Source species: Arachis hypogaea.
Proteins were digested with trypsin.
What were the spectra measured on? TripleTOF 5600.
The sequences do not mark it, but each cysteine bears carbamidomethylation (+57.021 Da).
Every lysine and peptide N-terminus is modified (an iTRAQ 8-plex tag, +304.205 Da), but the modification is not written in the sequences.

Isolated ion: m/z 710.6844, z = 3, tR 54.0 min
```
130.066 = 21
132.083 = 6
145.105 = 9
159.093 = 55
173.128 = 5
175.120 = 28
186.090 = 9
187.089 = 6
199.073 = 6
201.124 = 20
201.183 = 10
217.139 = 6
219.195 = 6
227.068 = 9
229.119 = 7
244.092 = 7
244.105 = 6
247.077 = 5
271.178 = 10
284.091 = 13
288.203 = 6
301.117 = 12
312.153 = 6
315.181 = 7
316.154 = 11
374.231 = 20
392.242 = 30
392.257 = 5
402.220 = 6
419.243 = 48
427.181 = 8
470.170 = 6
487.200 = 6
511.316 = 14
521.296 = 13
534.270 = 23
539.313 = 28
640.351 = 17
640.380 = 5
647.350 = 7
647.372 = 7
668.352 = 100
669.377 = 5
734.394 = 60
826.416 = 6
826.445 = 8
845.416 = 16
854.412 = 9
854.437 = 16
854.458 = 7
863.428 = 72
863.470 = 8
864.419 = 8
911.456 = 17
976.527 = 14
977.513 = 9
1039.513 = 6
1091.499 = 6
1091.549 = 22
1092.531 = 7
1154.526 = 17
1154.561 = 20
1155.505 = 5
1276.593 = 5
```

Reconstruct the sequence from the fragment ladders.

Neutral mass 2129.031 Da (precursor m/z 710.6844, 3+).

From the C-terminus, the y series, with water plus one proton (19.018) as its origin:
y1 175.120: +156.102 = R
y2 288.203: +113.083 = L/I
y3 419.243: +131.040 = M
y4 534.270: +115.027 = D
y5 647.350: +113.080 = L/I
y6 734.394: +87.044 = S
y7 863.428: +129.034 = E
y8 976.527: +113.099 = L/I
y9 1091.549: +115.022 = D
From the end of the y ladder to the whole peptide (MH+): 1038.49 = unidentified residues

b series, N-terminal residue first, counted from a proton (1.007):
b1 392.242: +391.235 = S with the terminal +304.21
b2 539.313: +147.071 = F
b3 668.352: +129.039 = E
b4 854.437: +186.085 = W
b5 911.456: +57.019 = G
b6 1039.513: +128.057 = Q
b7 1154.526: +115.013 = D

Matched to SFEWGQDIESLDMLR, 2129.041 Da calc. Caveat: nothing in these steps tells L from I.

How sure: confident, 99%
Peak identities: 175.120 y1 | 288.203 y2 | 419.243 y3 | 534.270 y4 | 647.350 y5 | 734.394 y6 | 863.428 y7 | 976.527 y8 | 1091.549 y9 | 392.242 b1 | 539.313 b2 | 668.352 b3 | 854.437 b4 | 911.456 b5 | 1039.513 b6 | 1154.526 b7 | 271.178 y2-NH3 | 402.220 y3-NH3 | 315.181 y5-H2O 2+ | 845.416 y7-H2O | 521.296 b2-H2O | 511.316 a2 | 640.351 a3 | 826.445 a4 | 173.128 internal SL-CO | 201.124 internal SL | 229.119 internal DI | 244.092 internal QD | 247.077 internal DM | 301.117 internal GQD | 159.093 Imm-W